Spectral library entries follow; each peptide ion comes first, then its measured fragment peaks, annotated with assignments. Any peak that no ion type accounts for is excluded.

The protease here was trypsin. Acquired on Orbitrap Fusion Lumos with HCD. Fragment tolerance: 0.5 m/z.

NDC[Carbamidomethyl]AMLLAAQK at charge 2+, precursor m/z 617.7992
202.12(199) <a2>
230.12(368) <b2>
258.13(214) <y2-17>
275.19(184) <y2>
346.24(388) <y3>
373.15(183) <b3-17>
390.14(404) <b3>
417.28(758) <y4>
444.22(192) <b4-17>
530.35(680) <y5>
643.46(651) <y6>
644.50(240) <y6 isotope>
774.52(999) <y7>
775.45(376) <y7 isotope>
845.52(739) <y8>
846.47(425) <y8 isotope>
1005.57(581) <y9>
1006.56(247) <y9 isotope>
Est. probability: 0.99